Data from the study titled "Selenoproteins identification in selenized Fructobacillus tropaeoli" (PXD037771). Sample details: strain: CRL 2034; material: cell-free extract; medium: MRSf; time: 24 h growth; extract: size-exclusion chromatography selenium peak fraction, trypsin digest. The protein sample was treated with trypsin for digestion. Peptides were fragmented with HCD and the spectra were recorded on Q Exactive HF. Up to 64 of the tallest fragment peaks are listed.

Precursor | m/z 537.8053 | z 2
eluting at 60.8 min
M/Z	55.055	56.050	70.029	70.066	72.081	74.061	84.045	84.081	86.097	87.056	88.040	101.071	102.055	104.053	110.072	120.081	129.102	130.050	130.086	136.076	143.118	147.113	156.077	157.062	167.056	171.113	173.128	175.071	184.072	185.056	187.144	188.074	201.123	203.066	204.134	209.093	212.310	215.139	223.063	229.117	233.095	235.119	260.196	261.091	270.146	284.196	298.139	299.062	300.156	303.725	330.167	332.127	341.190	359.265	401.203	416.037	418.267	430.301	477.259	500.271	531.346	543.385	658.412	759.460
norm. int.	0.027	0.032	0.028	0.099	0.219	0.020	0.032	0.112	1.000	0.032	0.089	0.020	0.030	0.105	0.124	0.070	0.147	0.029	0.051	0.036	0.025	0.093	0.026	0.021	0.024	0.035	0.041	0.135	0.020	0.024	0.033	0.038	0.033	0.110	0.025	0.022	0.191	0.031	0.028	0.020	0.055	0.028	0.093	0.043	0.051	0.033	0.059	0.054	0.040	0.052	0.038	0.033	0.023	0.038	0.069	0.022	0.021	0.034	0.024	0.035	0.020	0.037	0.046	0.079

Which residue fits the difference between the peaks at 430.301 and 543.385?
Gap: 113.084 | Match: leucine or isoleucine (L/I) | Residue mass: 113.084

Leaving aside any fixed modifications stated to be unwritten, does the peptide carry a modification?
No, none to report.

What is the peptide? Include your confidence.
DSLTDLAVLK
P(correct): 99%

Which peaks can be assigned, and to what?
72.081: imm(V)
74.061: imm(T)
84.081: imm(K-NH3)
86.097: imm(L/I)
88.040: a1
129.102: y1-H2O
130.086: y1-NH3
143.118: int. AV-CO
147.113: y1
171.113: int. AV
173.128: int. SL-CO
175.071: a2
185.056: b2-H2O
187.144: int. LT-CO
201.123: int. SL
203.066: b2
215.139: int. LT
229.117: int. DL
260.196: y2
284.196: int. LAV
298.139: b3-H2O
300.156: int. DLA
330.167: int. LTD
359.265: y3
401.203: int. TDLA
430.301: y4
543.385: y5
658.412: y6
759.460: y7

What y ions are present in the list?
y1, y2, y3, y4, y5, y6 and y7.

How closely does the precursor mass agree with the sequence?
Error in ppm: -0.7 (calculated m/z 537.8057).